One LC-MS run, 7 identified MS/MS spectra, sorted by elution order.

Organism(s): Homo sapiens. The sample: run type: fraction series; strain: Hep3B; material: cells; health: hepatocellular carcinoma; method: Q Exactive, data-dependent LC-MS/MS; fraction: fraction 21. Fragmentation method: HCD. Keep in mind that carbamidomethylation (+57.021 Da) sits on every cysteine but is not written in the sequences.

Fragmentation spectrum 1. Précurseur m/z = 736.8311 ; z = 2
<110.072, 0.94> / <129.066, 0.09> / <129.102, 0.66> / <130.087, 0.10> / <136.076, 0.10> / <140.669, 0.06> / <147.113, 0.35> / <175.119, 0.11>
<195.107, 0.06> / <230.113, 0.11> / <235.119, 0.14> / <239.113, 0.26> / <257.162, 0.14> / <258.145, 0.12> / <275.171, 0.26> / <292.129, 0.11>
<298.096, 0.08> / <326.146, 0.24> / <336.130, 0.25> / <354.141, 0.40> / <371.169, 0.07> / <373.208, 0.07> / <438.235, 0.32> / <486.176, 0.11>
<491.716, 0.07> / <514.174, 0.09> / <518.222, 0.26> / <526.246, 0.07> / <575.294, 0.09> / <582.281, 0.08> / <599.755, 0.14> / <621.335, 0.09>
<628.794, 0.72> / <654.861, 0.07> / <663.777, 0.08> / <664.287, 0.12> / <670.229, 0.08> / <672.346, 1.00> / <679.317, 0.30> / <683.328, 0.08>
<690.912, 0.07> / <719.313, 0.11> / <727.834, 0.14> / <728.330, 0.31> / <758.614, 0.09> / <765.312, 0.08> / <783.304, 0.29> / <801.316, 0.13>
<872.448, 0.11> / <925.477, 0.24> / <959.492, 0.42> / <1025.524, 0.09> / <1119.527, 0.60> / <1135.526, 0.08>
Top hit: N[Deamidated]THCSSLPHYQK, probability 0.99
Share of listed intensity explained: 80%; Bond coverage: 10 of 11; Order not fixed by the main ion series: S6-L7
Peak labels:
- y1, 147.113
- y2, 275.171
- y3, 438.235
- y4, 575.294
- y5, 672.346
- y7, 872.448
- y8, 959.492
- y9, 1119.527
- y10++, 628.794
- y11++, 679.317
- b3, 354.141
- b4, 514.174
- b7, 801.316
- b9++, 518.222
- b10++, 599.755
- b11++, 663.777
- y1-H2O, 129.102
- y1-NH3, 130.087
- y2-H2O, 257.162
- y2-NH3, 258.145
- b3-H2O, 336.130
- b6-H2O, 670.229
- b7-H2O, 783.304
- a3, 326.146
- a4, 486.176
- prec-H2O++, 727.834
- int(PH), 235.119
- int(TH), 239.113
- int(YQ), 292.129
- int(HC), 298.096
- imm(H), 110.072
- imm(Y), 136.076

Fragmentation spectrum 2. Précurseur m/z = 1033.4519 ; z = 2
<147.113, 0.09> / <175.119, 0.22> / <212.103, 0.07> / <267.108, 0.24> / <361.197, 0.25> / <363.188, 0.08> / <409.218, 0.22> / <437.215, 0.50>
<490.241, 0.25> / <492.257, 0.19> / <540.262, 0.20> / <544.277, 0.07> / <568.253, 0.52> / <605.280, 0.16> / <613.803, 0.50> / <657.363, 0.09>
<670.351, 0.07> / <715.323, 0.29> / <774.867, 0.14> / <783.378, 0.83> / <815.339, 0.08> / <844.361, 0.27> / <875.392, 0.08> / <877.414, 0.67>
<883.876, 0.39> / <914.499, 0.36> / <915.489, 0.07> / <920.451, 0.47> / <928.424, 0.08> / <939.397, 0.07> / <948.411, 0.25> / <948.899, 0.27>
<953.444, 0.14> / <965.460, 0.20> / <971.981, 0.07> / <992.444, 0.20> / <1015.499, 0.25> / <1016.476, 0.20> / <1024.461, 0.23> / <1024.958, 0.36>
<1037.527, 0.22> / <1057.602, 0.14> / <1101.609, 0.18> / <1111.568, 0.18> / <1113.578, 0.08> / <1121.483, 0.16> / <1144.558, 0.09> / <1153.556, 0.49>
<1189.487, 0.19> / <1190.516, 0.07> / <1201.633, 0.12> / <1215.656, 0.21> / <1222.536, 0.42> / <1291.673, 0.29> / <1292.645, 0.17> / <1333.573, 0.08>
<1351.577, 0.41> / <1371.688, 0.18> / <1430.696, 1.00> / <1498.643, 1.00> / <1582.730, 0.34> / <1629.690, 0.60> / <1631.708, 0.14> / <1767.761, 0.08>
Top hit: AVEHMFETEDGSKDEWR, probability 0.99
Share of listed intensity explained: 49%; Bond coverage: 12 of 16; Order not fixed by the main ion series: A1-V2, G11-D14
Peak labels:
- y1, 175.119
- y2, 361.197
- y3, 490.241
- y7, 877.414
- y8, 992.444
- y9, 1121.483
- y10, 1222.536
- y11, 1351.577
- y12, 1498.643
- y13, 1629.690
- y13++, 815.339
- y14++, 883.876
- y15++, 948.411
- b4, 437.215
- b5, 568.253
- b6, 715.323
- b7, 844.361
- b10, 1189.487
- y11-H2O, 1333.573
- y15-H2O++, 939.397
- a4, 409.218
- a5, 540.262
- prec-H2O++, 1024.461
- int(EH), 267.108
- prec-H2O++ isotope, 1024.958

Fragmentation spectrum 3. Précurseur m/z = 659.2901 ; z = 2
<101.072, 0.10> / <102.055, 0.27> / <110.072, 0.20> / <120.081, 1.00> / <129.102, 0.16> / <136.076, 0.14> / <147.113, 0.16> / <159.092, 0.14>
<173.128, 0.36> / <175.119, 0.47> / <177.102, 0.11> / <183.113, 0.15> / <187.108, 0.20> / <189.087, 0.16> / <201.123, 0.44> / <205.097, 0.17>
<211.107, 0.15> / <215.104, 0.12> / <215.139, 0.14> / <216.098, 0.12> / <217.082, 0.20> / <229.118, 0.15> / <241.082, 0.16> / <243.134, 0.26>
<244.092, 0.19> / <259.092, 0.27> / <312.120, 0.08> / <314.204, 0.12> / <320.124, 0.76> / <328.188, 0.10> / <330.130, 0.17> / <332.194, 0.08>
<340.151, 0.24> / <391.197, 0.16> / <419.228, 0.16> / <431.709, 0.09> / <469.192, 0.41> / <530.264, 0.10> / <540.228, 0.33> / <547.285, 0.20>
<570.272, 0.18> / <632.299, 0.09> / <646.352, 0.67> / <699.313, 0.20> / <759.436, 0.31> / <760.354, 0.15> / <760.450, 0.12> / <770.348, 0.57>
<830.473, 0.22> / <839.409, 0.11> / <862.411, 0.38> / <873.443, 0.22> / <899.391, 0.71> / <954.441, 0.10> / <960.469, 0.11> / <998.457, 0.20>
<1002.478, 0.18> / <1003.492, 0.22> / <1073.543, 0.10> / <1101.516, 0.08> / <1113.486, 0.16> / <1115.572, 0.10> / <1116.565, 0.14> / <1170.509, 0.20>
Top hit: FGDVEAETMYR, probability 0.99
Share of listed intensity explained: 37%; Bond coverage: 8 of 10; Order not fixed by the main ion series: T8-Y10
Peak labels:
- y1, 175.119
- y4, 570.272
- y5, 699.313
- y6, 770.348
- y7, 899.391
- y8, 998.457
- y9, 1113.486
- y10, 1170.509
- b2, 205.097
- b3, 320.124
- a2, 177.102
- int(EAE-H2O), 312.120
- int(EAE), 330.130
- imm(E), 102.055
- imm(F), 120.081
- imm(Y), 136.076

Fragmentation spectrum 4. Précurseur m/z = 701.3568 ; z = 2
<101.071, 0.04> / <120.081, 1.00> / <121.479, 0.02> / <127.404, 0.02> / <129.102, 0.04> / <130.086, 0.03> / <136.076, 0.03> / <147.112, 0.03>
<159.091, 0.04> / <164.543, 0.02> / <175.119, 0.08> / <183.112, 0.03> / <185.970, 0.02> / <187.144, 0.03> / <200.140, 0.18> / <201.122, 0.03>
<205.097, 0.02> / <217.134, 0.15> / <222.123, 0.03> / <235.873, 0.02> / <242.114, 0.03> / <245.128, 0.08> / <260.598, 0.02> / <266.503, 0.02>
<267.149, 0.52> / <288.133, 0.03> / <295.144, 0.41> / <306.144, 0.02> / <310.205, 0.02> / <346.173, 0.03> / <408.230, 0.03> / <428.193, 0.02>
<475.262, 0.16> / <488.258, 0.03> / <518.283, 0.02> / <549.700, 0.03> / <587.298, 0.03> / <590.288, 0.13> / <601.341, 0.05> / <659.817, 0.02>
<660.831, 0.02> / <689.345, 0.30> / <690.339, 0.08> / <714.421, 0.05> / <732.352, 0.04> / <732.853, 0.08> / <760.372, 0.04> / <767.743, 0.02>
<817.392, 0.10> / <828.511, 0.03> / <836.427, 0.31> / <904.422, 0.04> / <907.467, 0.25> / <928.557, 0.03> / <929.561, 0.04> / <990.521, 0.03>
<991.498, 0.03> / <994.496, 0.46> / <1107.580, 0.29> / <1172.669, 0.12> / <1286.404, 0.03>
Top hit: FFLSAFVDTAQR, probability 0.90
Share of listed intensity explained: 64%; Bond coverage: 7 of 11; Order not fixed by the main ion series: F6-V7, T9-Q11
Peak labels:
- y1, 175.119
- y4, 475.262
- y5, 590.288
- y7, 836.427
- y8, 907.467
- y9, 994.496
- y10, 1107.580
- b2, 295.144
- b3, 408.230
- a2, 267.149
- int(LS-H2O), 183.112
- int(LS), 201.122
- int(SAF-H2O), 288.133
- int(SAF), 306.144
- imm(Q), 101.071
- imm(F), 120.081

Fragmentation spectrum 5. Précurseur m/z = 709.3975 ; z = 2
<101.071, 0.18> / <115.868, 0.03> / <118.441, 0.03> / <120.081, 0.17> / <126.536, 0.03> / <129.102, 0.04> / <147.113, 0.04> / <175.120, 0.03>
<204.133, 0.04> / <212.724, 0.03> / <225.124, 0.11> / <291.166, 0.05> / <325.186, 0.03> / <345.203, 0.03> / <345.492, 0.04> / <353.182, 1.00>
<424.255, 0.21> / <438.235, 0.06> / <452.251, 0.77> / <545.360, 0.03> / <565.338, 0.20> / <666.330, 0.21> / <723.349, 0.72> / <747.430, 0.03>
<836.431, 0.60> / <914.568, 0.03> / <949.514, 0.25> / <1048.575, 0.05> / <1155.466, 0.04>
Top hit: QIQVILGPMFSGK, probability 0.99
Share of listed intensity explained: 88%; Bond coverage: 9 of 12; Order not fixed by the main ion series: Q1-Q3, P8-M9
Peak labels:
- y1, 147.113
- y2, 204.133
- y3, 291.166
- y4, 438.235
- y6, 666.330
- y7, 723.349
- y8, 836.431
- y9, 949.514
- y10, 1048.575
- y1-H2O, 129.102
- b2-NH3, 225.124
- b3-NH3, 353.182
- b4-NH3, 452.251
- b5-NH3, 565.338
- a1, 101.071
- imm(F), 120.081

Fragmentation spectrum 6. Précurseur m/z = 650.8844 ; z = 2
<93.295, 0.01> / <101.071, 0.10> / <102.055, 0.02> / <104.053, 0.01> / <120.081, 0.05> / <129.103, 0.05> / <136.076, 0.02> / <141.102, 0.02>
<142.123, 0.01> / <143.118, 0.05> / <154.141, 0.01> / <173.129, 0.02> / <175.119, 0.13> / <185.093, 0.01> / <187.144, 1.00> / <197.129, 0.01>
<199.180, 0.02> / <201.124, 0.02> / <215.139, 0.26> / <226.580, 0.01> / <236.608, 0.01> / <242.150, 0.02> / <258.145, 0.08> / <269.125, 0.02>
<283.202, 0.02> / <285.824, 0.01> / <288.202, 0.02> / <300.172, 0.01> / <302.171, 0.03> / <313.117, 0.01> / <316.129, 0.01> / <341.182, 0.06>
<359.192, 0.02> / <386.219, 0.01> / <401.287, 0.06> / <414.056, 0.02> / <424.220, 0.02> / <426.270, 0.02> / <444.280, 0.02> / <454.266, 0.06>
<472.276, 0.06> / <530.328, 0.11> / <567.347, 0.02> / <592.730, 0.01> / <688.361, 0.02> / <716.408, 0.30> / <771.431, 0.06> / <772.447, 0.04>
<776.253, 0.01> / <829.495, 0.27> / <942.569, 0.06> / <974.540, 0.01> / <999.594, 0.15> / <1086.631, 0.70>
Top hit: TLSGLLWELIR, probability 0.99
Share of listed intensity explained: 85%; Bond coverage: 9 of 10; Order not fixed by the main ion series: T1-L2
Peak labels:
- y1, 175.119
- y2, 288.202
- y3, 401.287
- y4, 530.328
- y5, 716.408
- y6, 829.495
- y7, 942.569
- y8, 999.594
- y9, 1086.631
- b2, 215.139
- b3, 302.171
- b4, 359.192
- b5, 472.276
- b7, 771.431
- b2-H2O, 197.129
- b4-H2O, 341.182
- b5-H2O, 454.266
- b6-H2O, 567.347
- a2, 187.144
- a5, 444.280
- int(LS-CO), 173.129
- int(LS), 201.124
- int(LSG), 258.145
- int(LW), 300.172
- int(WE), 316.129
- imm(E), 102.055

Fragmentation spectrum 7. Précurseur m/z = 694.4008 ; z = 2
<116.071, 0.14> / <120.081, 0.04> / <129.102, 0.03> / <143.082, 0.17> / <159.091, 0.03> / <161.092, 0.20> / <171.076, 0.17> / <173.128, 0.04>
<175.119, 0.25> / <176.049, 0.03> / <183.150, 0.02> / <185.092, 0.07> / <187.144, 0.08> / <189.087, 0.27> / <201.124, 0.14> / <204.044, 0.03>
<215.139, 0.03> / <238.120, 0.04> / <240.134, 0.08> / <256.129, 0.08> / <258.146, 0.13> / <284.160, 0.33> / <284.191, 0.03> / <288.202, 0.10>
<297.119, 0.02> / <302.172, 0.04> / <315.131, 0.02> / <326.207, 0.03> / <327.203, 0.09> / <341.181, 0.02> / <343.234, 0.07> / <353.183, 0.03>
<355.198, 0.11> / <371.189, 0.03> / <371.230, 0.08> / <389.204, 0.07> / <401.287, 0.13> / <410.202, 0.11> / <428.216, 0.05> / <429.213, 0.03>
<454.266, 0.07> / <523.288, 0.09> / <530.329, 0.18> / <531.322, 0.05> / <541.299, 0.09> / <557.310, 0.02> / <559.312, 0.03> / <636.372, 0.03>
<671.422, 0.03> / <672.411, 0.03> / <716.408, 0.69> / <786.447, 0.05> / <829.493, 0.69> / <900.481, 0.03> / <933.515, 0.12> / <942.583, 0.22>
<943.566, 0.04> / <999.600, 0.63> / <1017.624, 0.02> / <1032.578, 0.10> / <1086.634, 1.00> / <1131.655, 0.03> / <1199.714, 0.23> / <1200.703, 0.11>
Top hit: STLSGLLWELIR, probability 0.99
Share of listed intensity explained: 75%; Bond coverage: 10 of 11; Order not fixed by the main ion series: S1-T2
Peak labels:
- y1, 175.119
- y2, 288.202
- y3, 401.287
- y4, 530.329
- y5, 716.408
- y6, 829.493
- y7, 942.583
- y8, 999.600
- y9, 1086.634
- y10, 1199.714
- b2, 189.087
- b3, 302.172
- b4, 389.204
- b6, 559.312
- b2-H2O, 171.076
- b3-H2O, 284.160
- b4-H2O, 371.189
- b5-H2O, 428.216
- b6-H2O, 541.299
- a2, 161.092
- int(LS-CO), 173.128
- int(TL-CO), 187.144
- int(LS), 201.124
- int(TL), 215.139
- int(LSG-H2O), 240.134
- int(LSG), 258.146
- int(LSGL), 371.230
- int(LWE), 429.213
- imm(W), 159.091